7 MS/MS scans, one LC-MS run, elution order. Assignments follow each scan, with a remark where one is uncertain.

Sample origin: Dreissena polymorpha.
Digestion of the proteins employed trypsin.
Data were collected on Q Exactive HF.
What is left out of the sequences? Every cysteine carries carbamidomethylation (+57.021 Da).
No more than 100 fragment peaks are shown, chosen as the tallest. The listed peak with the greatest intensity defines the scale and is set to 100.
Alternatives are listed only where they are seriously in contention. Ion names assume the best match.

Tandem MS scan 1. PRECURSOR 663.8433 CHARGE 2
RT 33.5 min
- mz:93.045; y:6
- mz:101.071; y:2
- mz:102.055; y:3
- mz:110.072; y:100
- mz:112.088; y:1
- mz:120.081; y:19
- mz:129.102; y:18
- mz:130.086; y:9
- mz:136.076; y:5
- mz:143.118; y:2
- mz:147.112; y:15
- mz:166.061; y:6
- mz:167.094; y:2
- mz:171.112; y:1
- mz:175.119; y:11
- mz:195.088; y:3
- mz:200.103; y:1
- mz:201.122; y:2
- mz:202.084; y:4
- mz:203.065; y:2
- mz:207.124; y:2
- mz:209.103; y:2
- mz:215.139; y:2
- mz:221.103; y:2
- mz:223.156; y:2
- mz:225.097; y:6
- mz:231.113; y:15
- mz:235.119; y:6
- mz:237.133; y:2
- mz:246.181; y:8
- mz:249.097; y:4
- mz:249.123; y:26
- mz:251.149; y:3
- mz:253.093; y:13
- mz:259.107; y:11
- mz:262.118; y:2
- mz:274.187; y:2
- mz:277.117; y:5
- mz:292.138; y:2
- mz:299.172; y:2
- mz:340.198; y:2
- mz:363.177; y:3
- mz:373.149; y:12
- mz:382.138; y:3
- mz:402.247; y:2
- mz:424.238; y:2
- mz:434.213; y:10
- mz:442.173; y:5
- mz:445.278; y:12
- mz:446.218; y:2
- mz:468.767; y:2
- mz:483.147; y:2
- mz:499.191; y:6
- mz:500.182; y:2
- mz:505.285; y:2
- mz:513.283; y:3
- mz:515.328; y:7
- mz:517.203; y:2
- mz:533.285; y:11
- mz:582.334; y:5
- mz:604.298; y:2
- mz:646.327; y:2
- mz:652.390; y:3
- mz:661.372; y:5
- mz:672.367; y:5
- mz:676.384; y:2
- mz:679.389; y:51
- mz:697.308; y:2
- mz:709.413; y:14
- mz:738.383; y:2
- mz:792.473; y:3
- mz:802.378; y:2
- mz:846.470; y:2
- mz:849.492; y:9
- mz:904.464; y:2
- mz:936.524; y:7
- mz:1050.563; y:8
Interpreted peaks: y(1) +K = 147.11, y(2) +V = 246.18, y(5) +GAA = 445.28, y(6) +H = 582.33, y(7) +P = 679.39, y(7) 2+ = 340.20, y(8) +L = 792.47, y(9) +G = 849.49, y(10) +S = 936.52, y(10) 2+ = 468.77, y(11) +N = 1050.56, b(2) +EF = 277.12, y(1)-H2O = 129.10, y(1)-NH3 = 130.09, b(2)-H2O = 259.11, b(3)-H2O = 373.15, b(5)-H2O = 517.20, a(1) = 102.06, a(2) = 249.12, int(GL-CO) = 143.12, int(HG-CO) = 167.09, int(GL) = 171.11, int(HG) = 195.09, int(GAA) = 200.10, int(NS) = 202.08, int(PH-CO) = 207.12, int(PH) = 235.12, int(FN) = 262.12, int(PHG) = 292.14, int(GAAV) = 299.17, int(PHGA) = 363.18, int(PHGAA) = 434.21, int(PHGAAV) = 533.29, imm(H) = 110.07, imm(F) = 120.08
Peptide call: EFNSGLPHGAAVK
Probability correct: 75%
Close rivals: none of these (25%)

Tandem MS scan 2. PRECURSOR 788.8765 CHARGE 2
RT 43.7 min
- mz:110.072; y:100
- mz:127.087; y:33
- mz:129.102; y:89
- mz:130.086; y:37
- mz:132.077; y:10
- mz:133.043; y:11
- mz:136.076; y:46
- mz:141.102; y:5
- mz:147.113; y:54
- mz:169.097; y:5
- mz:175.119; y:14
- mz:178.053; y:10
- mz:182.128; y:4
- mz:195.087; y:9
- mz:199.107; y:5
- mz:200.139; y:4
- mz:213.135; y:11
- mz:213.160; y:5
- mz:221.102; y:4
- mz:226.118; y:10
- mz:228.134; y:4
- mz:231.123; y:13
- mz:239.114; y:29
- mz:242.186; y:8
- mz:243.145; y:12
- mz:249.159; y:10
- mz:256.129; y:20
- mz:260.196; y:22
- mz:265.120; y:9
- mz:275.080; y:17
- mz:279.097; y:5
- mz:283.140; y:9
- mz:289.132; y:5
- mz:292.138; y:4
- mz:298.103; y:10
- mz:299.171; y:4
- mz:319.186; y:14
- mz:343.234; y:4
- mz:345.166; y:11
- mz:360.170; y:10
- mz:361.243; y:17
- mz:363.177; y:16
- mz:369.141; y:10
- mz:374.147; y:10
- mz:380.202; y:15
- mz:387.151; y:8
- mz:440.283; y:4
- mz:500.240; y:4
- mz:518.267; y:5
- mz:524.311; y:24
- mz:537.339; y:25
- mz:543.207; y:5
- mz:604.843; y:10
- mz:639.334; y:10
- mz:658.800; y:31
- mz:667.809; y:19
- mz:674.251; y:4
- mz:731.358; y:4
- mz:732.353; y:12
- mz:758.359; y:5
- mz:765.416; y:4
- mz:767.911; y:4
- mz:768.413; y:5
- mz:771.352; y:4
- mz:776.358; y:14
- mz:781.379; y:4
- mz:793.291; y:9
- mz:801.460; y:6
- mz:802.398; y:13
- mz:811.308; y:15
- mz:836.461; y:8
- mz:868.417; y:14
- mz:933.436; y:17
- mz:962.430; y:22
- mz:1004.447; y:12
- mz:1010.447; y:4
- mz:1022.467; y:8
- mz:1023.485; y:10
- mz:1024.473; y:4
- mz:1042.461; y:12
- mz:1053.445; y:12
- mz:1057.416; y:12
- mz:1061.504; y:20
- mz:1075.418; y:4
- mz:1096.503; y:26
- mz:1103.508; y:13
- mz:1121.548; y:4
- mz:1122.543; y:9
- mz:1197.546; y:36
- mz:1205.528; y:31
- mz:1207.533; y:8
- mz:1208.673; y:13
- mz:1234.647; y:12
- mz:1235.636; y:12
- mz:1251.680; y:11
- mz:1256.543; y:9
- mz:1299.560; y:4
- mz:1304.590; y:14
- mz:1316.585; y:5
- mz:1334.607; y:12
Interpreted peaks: y(1) +K = 147.11, y(2) +I = 260.20, y(3) +T = 361.24, y(4) +Y = 524.31, y(5) +D = 639.33, y(6) +Y = 802.40, y(7) +M = 933.44, y(8) +Y = 1096.50, y(9) +T = 1197.55, y(10) +H = 1334.61, y(10) 2+ = 667.81, b(2) +AK(+43.01) = 243.15, b(3) +H = 380.20, b(8) = 1053.45, y(1)-H2O = 129.10, y(1)-NH3 = 130.09, y(2)-H2O = 242.19, y(3)-H2O = 343.23, y(10)-H2O = 1316.59, y(10)-H2O 2+ = 658.80, b(2)-NH3 = 226.12, b(3)-NH3 = 363.18, int(YDYT) = 543.21, imm(H) = 110.07, imm(Y) = 136.08
Peptide call: AK(+43.01)HTYMYDYTIK
Probability correct: 65%
Close rivals: (+43.01)-AKHTYMYDYTIK (25%)
The doubt is over which residue is modified.
From protein: Vitellogenin domain-containing protein (DPMN_192633, A0A9D4BFA6)

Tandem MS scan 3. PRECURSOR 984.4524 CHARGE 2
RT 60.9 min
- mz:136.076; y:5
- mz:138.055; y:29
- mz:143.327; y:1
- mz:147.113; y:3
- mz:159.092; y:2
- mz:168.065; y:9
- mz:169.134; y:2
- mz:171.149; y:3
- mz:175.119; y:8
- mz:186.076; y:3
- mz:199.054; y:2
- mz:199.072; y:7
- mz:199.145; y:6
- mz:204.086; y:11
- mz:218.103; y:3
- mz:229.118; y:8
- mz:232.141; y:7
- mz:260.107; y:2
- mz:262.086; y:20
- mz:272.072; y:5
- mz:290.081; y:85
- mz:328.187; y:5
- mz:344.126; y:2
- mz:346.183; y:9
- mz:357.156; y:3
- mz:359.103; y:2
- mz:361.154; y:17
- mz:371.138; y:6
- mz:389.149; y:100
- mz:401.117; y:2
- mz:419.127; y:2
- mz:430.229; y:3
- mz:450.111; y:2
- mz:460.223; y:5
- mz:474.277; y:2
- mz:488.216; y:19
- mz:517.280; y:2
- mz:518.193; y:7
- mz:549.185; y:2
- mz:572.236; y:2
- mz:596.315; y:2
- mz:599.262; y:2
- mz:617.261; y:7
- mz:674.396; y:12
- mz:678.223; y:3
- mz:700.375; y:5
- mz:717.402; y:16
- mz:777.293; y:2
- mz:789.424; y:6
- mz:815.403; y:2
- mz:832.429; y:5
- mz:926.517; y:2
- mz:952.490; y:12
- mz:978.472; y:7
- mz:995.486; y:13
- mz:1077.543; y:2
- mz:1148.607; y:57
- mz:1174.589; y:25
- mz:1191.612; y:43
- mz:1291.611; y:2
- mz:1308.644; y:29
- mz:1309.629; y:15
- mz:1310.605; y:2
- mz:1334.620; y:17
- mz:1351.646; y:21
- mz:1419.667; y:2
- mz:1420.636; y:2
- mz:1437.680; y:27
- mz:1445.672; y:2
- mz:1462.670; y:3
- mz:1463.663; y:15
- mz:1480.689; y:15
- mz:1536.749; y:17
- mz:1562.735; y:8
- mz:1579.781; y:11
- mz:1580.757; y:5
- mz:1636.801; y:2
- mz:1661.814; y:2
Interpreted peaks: y(1) +R = 175.12, y(2) +G = 232.14, y(3) +N = 346.18, y(4) +K(+43.01) = 517.28, y(6) +SL = 717.40, y(7) +D = 832.43, y(8) +Y = 995.49, y(10) +PV = 1191.61, y(10) 2+ = 596.32, y(11) +C = 1351.65, y(12) +E = 1480.69, b(2) +CE = 290.08, b(3) +V = 389.15, b(4) +V = 488.22, b(5) +E = 617.26, b(6) +C = 777.29, y(6)-NH3 = 700.38, y(7)-NH3 = 815.40, y(8)-NH3 = 978.47, y(9)-NH3 = 1077.54, y(10)-NH3 = 1174.59, y(11)-NH3 = 1334.62, y(12)-H2O = 1462.67, y(12)-NH3 = 1463.66, y(13)-NH3 = 1562.74, b(2)-H2O = 272.07, b(3)-H2O = 371.14, a(2) = 262.09, a(3) = 361.15, a(4) = 460.22, int(VV-CO) = 171.15, int(VV) = 199.15, int(EV) = 229.12, int(EVV) = 328.19, imm(Y) = 136.08
Peptide call: CEVVECPVYDSLK(+43.01)NGR
Probability correct: 80%
Close rivals: none of these (20%)

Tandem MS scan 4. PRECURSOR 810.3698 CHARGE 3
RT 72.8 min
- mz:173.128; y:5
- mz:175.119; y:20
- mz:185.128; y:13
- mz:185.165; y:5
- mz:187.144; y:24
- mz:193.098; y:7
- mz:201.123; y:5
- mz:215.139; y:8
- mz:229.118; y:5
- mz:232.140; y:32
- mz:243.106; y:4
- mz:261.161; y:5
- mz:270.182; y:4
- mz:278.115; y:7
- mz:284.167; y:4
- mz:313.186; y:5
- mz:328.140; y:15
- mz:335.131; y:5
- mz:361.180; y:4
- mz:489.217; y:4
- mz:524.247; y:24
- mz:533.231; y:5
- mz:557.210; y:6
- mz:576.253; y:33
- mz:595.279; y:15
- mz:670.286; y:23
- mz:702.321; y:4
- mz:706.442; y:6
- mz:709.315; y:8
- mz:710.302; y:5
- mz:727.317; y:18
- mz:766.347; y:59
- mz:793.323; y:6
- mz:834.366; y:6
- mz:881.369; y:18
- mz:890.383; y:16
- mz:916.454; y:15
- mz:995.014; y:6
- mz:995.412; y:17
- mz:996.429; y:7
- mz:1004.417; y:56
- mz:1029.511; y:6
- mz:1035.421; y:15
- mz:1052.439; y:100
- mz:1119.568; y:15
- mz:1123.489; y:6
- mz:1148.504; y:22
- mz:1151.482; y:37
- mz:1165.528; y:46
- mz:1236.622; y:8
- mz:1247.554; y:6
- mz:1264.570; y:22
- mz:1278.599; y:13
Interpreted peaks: y(1) +R = 175.12, y(2) +G = 232.14, y(3) +E = 361.18, y(4) +Y = 524.25, y(5) +A = 595.28, y(6) +N = 709.32, y(7) +G = 766.35, y(8) +D = 881.37, y(9) +N = 995.41, y(10) +G = 1052.44, y(11) +I = 1165.53, y(12) +L = 1278.60, b(2) +HW(+3.99) = 328.14, b(4) +ND = 557.21, b(5) +I = 670.29, b(6) +G = 727.32, b(7) +Y = 890.38, b(8) +N = 1004.42, b(9) +F = 1151.48, b(9) 2+ = 576.25, b(10) +L = 1264.57, y(9)-H2O 2+ = 489.22, y(10)-NH3 = 1035.42, y(11)-NH3 = 1148.50, b(6)-NH3 = 710.30, b(10)-NH3 = 1247.55, a(9) = 1123.49, int(DI-CO) = 201.12, int(DI) = 229.12, int(GNA) = 243.11, int(FL) = 261.16, int(YN) = 278.12, int(W(+3.99)NDI) = 533.23
Peptide call: HW(+3.99)NDIGYNFLIGNDGNAYEGR
Probability correct: 90%
Bond coverage: 18 of 20 | From protein: Peptidoglycan-recognition protein (DPMN_056893, A0A9D4CSJ6)

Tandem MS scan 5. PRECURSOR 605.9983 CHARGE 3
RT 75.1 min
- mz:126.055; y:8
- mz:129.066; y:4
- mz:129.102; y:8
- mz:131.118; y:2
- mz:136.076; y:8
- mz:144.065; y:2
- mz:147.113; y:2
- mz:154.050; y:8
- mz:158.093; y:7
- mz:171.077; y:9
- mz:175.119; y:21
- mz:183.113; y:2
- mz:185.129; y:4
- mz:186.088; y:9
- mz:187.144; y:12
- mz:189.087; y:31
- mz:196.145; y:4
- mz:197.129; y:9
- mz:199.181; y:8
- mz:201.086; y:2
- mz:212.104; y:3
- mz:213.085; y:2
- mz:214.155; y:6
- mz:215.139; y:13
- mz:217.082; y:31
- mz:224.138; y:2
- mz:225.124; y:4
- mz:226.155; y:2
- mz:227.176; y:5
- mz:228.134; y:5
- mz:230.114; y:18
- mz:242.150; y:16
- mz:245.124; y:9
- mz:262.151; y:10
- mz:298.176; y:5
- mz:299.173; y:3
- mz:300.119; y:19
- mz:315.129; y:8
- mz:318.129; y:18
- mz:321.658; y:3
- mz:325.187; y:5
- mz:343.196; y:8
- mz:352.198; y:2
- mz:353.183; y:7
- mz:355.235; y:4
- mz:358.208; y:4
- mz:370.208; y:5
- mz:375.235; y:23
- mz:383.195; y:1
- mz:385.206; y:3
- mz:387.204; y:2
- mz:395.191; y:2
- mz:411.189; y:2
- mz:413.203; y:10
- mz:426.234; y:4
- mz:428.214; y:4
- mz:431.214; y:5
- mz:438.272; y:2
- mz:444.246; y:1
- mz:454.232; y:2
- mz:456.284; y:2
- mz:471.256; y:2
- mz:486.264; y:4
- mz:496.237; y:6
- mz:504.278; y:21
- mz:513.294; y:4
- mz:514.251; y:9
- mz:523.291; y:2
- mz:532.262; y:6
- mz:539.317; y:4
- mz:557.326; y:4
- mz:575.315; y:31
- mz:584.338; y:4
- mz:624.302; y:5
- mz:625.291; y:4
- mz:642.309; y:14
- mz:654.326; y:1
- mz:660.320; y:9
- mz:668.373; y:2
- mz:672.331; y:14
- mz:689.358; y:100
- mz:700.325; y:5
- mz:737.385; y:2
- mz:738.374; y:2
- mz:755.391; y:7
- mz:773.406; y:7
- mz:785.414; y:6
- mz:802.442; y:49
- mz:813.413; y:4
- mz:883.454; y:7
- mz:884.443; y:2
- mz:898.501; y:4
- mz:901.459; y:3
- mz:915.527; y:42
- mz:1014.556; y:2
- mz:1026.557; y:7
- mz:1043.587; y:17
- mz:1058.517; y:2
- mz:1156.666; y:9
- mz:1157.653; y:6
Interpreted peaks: y(1) +K = 147.11, y(5) = 575.32, y(6) +N = 689.36, y(7) +I = 802.44, y(8) +L = 915.53, y(9) +Q = 1043.59, y(10) +L = 1156.67, b(2) +SE = 217.08, b(3) +T = 318.13, b(4) +L = 431.21, b(5) +T = 532.26, b(6) +Q = 660.32, b(7) +L = 773.41, b(8) +Q = 901.46, b(9) +L = 1014.56, y(1)-H2O = 129.10, y(4)-H2O = 486.26, y(6)-NH3 = 672.33, y(7)-NH3 = 785.41, y(8)-NH3 = 898.50, y(9)-NH3 = 1026.56, y(9)-H2O 2+ = 513.29, b(3)-H2O = 300.12, b(4)-H2O = 413.20, b(5)-H2O = 514.25, b(6)-H2O = 642.31, b(7)-H2O = 755.39, b(8)-H2O = 883.45, b(8)-NH3 = 884.44, a(2) = 189.09, int(NA-CO) = 158.09, int(NA) = 186.09, int(TL-CO) = 187.14, int(TL-H2O) = 197.13, int(LI-CO) = 199.18, int(AE) = 201.09, int(TQ-H2O) = 212.10, int(QL-CO) = 214.16, int(TL) = 215.14, int(LI) = 227.18, int(IN) = 228.13, int(TQ) = 230.11, int(QL) = 242.15, int(INA) = 299.17, int(NAE) = 315.13, int(LTQ-H2O) = 325.19, int(LTQ) = 343.20, int(LQL) = 355.24, int(QLQ) = 370.21, int(INAE) = 428.21, int(TLTQ) = 444.25, int(LTQL) = 456.28, int(TQLQ) = 471.26
Peptide call: SETLTQLQLINAEIN(+0.98)K
Probability correct: 95%
Bond coverage: 11 of 15 | From protein: C-type lectin domain-containing protein (DPMN_100949, A0A9D4LK64)

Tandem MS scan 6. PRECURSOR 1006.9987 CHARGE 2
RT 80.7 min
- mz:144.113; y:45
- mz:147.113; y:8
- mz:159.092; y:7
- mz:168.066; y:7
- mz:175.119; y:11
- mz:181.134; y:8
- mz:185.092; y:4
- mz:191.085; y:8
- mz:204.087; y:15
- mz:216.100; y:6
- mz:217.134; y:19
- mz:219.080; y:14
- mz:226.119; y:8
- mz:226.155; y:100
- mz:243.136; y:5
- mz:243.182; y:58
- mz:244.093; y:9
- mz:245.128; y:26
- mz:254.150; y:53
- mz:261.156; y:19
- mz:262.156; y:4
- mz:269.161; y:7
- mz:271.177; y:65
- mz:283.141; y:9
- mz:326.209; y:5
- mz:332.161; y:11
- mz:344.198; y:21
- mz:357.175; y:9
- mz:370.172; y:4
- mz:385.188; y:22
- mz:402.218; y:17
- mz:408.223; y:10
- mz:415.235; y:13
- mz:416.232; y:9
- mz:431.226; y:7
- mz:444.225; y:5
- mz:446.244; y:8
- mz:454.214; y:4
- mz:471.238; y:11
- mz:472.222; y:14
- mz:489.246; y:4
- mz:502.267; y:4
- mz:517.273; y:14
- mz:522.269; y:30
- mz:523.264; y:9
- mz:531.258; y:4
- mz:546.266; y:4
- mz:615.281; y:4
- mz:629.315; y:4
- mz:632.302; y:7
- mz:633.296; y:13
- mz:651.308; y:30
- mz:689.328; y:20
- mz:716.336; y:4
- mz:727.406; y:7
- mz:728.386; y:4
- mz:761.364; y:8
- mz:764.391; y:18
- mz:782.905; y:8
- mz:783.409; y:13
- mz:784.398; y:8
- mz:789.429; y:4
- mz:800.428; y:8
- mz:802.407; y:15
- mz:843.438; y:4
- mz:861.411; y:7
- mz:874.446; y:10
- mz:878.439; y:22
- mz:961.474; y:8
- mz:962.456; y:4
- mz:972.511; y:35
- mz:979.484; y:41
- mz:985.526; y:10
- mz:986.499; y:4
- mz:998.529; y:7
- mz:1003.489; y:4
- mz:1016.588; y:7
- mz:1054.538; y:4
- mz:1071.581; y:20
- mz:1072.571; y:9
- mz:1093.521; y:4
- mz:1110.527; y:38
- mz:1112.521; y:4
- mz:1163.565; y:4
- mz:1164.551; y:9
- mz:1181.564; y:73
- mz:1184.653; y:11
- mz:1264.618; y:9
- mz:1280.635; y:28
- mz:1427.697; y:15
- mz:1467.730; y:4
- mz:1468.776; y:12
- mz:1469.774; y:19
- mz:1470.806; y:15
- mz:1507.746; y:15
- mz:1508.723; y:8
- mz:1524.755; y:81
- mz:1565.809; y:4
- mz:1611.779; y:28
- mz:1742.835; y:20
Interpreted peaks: y(1) +K = 147.11, y(2) +N = 261.16, y(3) +F = 408.22, y(4) +N = 522.27, y(5) +E = 651.31, y(6) +I = 764.39, y(7) +N = 878.44, y(8) +T = 979.48, y(9) +M = 1110.53, y(10) +A = 1181.56, y(11) +V = 1280.64, y(12) +F = 1427.70, y(13) +P = 1524.76, y(14) +S = 1611.78, y(15) +M = 1742.84, b(2) +K(+43.01)V = 271.18, b(3) +M = 402.22, b(4) +S = 489.25, y(5)-H2O = 633.30, y(7)-NH3 = 861.41, y(8)-H2O = 961.47, y(8)-NH3 = 962.46, y(10)-H2O = 1163.57, y(10)-NH3 = 1164.55, y(11)-NH3 2+ = 632.30, y(13)-NH3 = 1507.75, b(2)-NH3 = 254.15, b(3)-NH3 = 385.19, b(4)-H2O = 471.24, b(4)-NH3 = 472.22, b(6)-NH3 = 716.34, a(1) = 144.11, a(2) = 243.18, int(SP) = 185.09, int(MS-CO) = 191.09, int(TN) = 216.10, int(PF-CO) = 217.13, int(MS) = 219.08, int(IE) = 243.14, int(EN) = 244.09, int(PF) = 245.13, int(SPF) = 332.16, int(PFV) = 344.20, int(NIE) = 357.18, int(PFVA) = 415.24, int(SPFV) = 431.23
Peptide call: K(+43.01)VMSPFVAMTNIENFNK
Probability correct: 90%
Bond coverage: 15 of 16 | From protein: Calponin-homology (CH) domain-containing protein (DPMN_010357, A0A9D4S1G5)

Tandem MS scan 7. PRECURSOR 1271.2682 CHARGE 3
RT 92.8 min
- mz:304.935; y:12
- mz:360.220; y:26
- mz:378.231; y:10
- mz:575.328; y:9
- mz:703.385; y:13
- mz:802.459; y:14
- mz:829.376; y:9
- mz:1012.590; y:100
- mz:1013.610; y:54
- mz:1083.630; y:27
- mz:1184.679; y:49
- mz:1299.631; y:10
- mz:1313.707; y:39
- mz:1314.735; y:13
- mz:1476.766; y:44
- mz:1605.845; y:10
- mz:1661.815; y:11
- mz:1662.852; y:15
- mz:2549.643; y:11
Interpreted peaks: y(4) = 575.33, y(5) +Q = 703.39, y(6) +V = 802.46, y(8) +PI = 1012.59, y(9) +A = 1083.63, y(10) +T = 1184.68, y(11) +E = 1313.71, y(12) +Y = 1476.77, b(8) = 829.38
Peptide call: APSAEIEMTAYVMMSM(+15.99)LTSSGGAYETAPIVQWLTR picked at isotope +3
Probability correct: 30%
Close rivals: APSAEIEMTAYVM(+15.99)MSMLTSSGGAYETAPIVQWLTR picked at isotope +3 (30%); APSAEIEMTAYVMM(+15.99)SMLTSSGGAYETAPIVQWLTR picked at isotope +3 (25%); none of these (15%)
The doubt is over which residue is modified.
From protein: Uncharacterized protein (DPMN_108189, A0A9D4QKP6)